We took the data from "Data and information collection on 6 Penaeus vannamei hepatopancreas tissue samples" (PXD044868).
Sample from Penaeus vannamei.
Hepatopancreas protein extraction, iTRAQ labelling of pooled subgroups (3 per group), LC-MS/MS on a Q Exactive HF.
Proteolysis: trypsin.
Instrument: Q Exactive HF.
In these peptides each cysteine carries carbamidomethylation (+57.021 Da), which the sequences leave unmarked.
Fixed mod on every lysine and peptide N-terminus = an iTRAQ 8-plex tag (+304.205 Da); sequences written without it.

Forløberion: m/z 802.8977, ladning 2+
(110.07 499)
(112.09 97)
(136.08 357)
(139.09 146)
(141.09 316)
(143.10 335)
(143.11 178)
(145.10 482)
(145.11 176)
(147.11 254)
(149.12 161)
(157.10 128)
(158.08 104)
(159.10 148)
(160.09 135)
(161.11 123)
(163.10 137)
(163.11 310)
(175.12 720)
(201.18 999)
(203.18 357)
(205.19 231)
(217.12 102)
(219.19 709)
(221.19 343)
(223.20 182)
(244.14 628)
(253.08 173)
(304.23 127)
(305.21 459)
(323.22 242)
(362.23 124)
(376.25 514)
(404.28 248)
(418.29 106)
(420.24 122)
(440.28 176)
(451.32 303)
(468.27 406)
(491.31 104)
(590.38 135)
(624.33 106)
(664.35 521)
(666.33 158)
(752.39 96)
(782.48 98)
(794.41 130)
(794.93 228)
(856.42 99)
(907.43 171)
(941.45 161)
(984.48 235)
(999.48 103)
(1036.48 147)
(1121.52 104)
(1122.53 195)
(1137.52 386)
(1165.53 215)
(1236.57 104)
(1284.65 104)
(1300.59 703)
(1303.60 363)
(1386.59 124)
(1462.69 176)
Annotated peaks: y1 at 175.12, y6 at 664.35, y8 at 907.43, y9 at 1036.48, y10 at 1137.52, b1 at 468.27, b5 at 941.45, a1 at 440.28, imm R-NH3 at 112.09, imm Y at 136.08
Possible sequences:
#1 YTEQDASSMIR - 0.99
Mods: only the fixed ones
Calculated monoisotopic mass: 1603.7819 Da
Explained intensity: 19%
Protein's organism: Penaeus vannamei